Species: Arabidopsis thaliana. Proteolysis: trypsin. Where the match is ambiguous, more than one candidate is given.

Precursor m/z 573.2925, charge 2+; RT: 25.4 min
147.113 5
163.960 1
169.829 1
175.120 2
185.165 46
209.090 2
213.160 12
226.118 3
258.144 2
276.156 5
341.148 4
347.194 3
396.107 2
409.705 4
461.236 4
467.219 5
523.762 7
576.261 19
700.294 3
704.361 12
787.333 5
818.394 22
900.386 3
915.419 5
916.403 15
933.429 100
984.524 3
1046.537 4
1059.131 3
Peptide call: VIDNKDNAEK
Conf.: high
Modified residues: none | Calculated mass: 1144.5724 Da | Matched intensity: 88% | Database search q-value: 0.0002 | Measured neutral mass: 1144.570 Da | Order not fixed by the main ion series: none
Peak annotations: 147.11 [y1] | 185.17 [a2] | 213.16 [b2] | 258.14 [y2-H2O] | 276.16 [y2] | 347.19 [y3] | 409.71 [y7++] | 461.24 [y4] | 467.22 [y8++] | 523.76 [y9++] | 576.26 [y5] | 704.36 [y6] | 818.39 [y7] | 915.42 [y8-H2O] | 916.40 [y8-NH3] | 933.43 [y8]